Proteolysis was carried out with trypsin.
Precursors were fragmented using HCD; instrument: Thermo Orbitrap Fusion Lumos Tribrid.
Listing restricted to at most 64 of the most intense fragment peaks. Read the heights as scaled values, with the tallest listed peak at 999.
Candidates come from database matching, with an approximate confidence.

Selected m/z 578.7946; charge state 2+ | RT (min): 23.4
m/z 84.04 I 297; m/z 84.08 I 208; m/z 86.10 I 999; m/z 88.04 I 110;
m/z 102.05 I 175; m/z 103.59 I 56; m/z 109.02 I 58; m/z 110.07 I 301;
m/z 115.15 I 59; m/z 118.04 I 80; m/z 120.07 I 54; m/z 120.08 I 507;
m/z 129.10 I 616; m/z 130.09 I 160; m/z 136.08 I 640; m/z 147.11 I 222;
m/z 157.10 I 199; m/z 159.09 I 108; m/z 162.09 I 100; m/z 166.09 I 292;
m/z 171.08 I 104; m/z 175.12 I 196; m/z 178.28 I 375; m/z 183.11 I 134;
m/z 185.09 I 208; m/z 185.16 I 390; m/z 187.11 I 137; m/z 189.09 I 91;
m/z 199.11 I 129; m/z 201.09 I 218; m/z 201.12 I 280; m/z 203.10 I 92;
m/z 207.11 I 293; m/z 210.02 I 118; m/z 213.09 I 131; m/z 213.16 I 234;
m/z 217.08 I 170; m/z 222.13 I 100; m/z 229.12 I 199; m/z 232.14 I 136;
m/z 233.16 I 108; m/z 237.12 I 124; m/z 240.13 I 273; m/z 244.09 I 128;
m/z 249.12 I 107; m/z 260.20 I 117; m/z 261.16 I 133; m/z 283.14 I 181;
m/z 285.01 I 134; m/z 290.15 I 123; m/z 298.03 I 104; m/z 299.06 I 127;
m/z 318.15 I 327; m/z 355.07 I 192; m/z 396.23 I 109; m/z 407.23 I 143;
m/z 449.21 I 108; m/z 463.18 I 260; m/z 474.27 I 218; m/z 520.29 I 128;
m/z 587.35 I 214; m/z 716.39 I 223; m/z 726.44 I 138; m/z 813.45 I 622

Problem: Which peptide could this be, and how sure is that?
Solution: {"LDDPEILEGR": "secure"}

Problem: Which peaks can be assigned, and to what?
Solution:
84.04  imm(E-H2O)
86.10  imm(L/I)
88.04  imm(D)
102.05  imm(E)
175.12  y1
201.12  a2
229.12  b2
232.14  y2
407.23  y7^2
474.27  y4
587.35  y5
716.39  y6
813.45  y7

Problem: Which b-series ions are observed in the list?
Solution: b2.

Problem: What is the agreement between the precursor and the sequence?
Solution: Calc. m/z 578.7959, error -2.2 ppm.